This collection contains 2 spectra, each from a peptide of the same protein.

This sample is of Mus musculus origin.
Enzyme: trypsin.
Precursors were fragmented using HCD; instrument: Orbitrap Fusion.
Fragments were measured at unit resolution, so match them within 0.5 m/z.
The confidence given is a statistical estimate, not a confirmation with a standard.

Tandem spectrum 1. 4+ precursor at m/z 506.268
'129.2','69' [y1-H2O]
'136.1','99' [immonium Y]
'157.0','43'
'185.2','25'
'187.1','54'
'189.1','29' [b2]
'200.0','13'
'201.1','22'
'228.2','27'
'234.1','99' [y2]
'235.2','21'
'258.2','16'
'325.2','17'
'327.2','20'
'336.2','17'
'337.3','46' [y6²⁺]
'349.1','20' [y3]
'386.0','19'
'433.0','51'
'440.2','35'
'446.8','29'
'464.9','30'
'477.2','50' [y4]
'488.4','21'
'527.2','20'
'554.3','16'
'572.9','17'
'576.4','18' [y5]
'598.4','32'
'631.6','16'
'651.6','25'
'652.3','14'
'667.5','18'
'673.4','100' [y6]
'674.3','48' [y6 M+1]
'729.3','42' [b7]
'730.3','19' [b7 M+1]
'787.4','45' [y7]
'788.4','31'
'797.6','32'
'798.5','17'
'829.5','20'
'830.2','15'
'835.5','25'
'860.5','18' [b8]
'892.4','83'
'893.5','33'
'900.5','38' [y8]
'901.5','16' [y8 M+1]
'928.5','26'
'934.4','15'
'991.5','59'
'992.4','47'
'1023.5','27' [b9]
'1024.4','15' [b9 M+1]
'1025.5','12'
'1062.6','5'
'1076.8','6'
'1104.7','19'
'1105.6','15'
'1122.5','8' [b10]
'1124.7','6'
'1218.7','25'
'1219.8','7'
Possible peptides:
  MGVGRLDMYVLNPVKDSK, 0.99

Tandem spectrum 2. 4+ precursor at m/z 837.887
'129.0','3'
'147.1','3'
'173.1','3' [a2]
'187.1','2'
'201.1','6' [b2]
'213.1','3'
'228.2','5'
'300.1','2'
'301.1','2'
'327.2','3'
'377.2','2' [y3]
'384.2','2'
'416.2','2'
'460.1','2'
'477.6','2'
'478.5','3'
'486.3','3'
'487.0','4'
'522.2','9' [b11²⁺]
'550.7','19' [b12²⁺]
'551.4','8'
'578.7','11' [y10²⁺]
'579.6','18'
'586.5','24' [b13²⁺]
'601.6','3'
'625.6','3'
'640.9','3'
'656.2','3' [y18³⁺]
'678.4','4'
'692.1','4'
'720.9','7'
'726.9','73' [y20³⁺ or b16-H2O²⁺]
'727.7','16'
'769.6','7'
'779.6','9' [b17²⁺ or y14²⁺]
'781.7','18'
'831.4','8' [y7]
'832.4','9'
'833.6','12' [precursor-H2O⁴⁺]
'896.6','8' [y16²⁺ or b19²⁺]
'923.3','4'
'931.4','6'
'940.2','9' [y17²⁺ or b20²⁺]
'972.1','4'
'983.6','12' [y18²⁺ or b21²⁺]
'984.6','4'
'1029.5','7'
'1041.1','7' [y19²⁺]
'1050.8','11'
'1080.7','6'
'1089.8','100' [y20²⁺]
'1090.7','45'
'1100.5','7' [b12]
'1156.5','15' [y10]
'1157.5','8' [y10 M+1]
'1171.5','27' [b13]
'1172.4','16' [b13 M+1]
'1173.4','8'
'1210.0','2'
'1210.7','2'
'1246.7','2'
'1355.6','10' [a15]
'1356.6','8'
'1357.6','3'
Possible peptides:
  AEGEREGEGGAGAPDSSSFSSKVPEVTESHTTR, 0.99

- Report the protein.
  Microtubule-associated protein 1A (Map1a, Q9QYR6).